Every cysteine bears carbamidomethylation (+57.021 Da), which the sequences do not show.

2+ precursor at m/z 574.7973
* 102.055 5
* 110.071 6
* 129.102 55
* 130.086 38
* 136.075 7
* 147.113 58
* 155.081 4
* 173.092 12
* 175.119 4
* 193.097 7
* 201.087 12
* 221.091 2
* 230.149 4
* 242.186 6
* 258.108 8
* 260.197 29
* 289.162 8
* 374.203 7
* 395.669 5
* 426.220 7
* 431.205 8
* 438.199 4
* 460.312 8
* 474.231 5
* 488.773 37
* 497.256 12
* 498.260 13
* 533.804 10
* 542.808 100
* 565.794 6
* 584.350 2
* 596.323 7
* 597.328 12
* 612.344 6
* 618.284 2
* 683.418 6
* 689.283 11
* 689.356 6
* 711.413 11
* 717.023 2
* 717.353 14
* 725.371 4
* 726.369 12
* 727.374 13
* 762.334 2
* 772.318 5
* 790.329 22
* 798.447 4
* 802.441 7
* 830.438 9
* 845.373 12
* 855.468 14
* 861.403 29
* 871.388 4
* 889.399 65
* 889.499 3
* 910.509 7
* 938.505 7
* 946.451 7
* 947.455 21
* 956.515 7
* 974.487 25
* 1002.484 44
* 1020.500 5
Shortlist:
* GDSGTRDTVLK | 0.99
Matched intensity: 51% | Backbone bonds with an ion: 5 of 10 | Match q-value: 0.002 | From protein: E3 ubiquitin-protein ligase HUWE1 (HUWE1, Q7Z6Z7) | Species: Homo sapiens | Precursor neutral mass: 1147.580 Da | Order taken from the database: G1-D2, S3-D7
Peaks accounted for:
y1-18	129.102
y1-17	130.086
y1	147.113
y2-18	242.186
y2	260.197
b8^2+	395.669
y4	460.312
internal-TRDT	474.231
y9^2+	488.773
prec-18^2+	565.794
b7	689.283
a8	762.334
b8-18	772.318
b8	790.329
a9	861.403
b9-18	871.388
b9	889.399
a10	974.487
b10	1002.484
Looks chimeric with: AEGYEVAHGGR (2+), giving y1 175.119, b2 201.087, b3 258.108, y3 289.162, y4 426.220, y5 497.256, y6 596.323, y7 725.371

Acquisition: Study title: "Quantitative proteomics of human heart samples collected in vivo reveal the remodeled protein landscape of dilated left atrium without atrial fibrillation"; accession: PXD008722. The sample was prepared from Homo sapiens. Recorded for this sample: material: right atrium biopsy; clinical group: mitral valve regurgitation; fraction: 9. Digested with trypsin. Instrument: Q Exactive (fragmentation by HCD).